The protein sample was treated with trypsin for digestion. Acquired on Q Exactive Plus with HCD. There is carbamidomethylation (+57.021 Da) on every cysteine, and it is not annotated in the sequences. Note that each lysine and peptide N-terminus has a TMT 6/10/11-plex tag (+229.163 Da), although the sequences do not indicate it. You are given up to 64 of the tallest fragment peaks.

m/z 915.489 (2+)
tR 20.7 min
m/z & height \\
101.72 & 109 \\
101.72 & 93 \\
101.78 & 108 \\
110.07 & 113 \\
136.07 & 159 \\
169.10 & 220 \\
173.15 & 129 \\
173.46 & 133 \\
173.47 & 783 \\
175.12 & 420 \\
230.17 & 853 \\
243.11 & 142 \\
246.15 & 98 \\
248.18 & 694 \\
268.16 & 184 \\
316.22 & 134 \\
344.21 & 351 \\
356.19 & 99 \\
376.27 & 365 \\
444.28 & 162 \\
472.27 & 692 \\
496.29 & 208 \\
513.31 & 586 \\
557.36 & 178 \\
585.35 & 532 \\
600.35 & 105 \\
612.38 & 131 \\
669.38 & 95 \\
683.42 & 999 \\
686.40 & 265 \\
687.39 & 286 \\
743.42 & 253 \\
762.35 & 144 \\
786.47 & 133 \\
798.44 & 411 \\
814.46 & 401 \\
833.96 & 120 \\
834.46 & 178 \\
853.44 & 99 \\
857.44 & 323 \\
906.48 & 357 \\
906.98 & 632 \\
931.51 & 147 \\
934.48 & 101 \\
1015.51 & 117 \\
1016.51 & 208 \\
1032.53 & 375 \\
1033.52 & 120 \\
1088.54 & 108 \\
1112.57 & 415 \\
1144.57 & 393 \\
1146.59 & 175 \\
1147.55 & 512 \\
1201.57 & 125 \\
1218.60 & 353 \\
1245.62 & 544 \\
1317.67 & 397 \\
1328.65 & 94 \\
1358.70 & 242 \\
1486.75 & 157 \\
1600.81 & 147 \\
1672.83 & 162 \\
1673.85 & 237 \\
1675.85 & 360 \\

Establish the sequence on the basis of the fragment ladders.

Precursor (2+) at m/z 915.489: neutral mass 1828.963 Da.

y series (read from the C-terminus; start 19.018, water plus a proton):
y1 175.12: +156.10 = R
y2 246.15: +71.03 = A
y(n) 513.31: +267.16 = an unresolved gap
y(n) 612.38: +99.07 = V
y(n) 683.42: +71.04 = A
y(n) 798.44: +115.02 = D
y(n) 1016.51: +218.07 = a gap that may be A + M(+15.99), or M + S (this step gives no order)
y(n) 1144.57: +128.06 = a gap that may be Q, or A + G (this step gives no order)
y(n) 1245.62: +101.05 = T
y(n) 1358.70: +113.08 = L/I
y(n) 1486.75: +128.05 = Q
End of the y ladder to MH+: 343.22 = N with the terminal +229.16

We read the b series from the N-terminus, starting from a proton (1.007):
b1 344.21: +343.20 = N with the terminal +229.16
b2 472.27: +128.06 = Q
b3 585.35: +113.08 = L/I
b4 686.40: +101.05 = T
b5 743.42: +57.02 = G
b6 814.46: +71.04 = A
b(n) 1032.53: +218.07 = a gap that may be A + M(+15.99), or M + S (this step gives no order)
b(n) 1147.55: +115.02 = D
b(n) 1218.60: +71.05 = A
b(n) 1317.67: +99.07 = V

These steps get as far as NQLTGA(218.07 Da)DAV(267.16 Da)AR, leaving the gaps open. L stands for leucine or isoleucine, which have the same mass.

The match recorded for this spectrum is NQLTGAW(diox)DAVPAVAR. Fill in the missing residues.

218.07 Da is W(diox), whose residues add up to 218.069.
267.16 Da is PAV, whose residues add up to 267.158.
Calculated mass 1828.963 Da; observed 1828.963 Da.

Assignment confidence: fairly high, 90%
Interpreted peaks: 169.10 internal PA, 175.12 y1, 230.17 intact tag, 246.15 y2, 268.16 internal AVP, 316.22 a1, 344.21 b1, 444.28 a2, 472.27 b2, 496.29 y5-NH3, 513.31 y5, 557.36 a3, 585.35 b3, 612.38 y6, 669.38 b4-NH3, 683.42 y7, 686.40 b4, 743.42 b5, 786.47 a6, 798.44 y8, 814.46 b6, 906.48 precursor-H2O^2, 906.98 precursor-NH3^2, 1016.51 y9, 1032.53 b7, 1144.57 y11, 1147.55 b8, 1201.57 b9-NH3, 1218.60 b9, 1245.62 y12, 1317.67 b10, 1358.70 y13, 1486.75 y14